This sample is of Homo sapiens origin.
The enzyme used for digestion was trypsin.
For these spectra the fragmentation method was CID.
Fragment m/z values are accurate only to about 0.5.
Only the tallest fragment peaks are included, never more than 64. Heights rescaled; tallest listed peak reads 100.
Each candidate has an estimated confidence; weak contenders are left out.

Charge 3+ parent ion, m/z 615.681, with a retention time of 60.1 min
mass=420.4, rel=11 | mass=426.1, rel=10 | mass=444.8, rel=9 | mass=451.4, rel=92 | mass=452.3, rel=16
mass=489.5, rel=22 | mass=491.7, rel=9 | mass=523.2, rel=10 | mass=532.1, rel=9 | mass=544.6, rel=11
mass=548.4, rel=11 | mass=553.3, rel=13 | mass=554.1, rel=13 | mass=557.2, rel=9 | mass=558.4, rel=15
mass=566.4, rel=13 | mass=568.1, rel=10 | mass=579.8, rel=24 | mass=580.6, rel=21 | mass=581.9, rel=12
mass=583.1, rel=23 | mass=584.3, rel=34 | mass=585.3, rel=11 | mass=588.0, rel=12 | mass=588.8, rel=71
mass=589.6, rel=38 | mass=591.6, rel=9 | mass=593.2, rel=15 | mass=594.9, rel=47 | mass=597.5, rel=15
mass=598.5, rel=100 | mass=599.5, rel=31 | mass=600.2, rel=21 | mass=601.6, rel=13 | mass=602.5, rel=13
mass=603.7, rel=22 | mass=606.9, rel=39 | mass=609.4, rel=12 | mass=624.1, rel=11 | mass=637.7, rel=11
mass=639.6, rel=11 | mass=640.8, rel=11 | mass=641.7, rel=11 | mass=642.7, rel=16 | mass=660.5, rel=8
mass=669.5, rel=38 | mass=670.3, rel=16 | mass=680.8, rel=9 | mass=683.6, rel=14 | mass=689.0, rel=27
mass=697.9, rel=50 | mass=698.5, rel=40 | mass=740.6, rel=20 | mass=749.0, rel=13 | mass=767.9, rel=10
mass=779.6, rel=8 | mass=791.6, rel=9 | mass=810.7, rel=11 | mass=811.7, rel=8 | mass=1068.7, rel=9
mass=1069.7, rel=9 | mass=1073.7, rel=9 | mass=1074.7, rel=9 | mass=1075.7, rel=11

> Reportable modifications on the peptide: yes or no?
Yes, the peptide is modified: a TMTpro tag on K15.

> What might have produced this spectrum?
ETHSALGPALQAAFK[TMTpro] (confidence 0.99)

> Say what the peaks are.
451.4 [y1], 452.3 [y1 iso1], 489.5 [b10++], 553.3 [b11++], 588.8 [b12++], 598.5 [y2], 599.5 [y2 iso1], 660.5 [y10++], 669.5 [y3], 697.9 [b14++], 740.6 [y4]

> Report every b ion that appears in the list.
b10, b11, b12 and b14.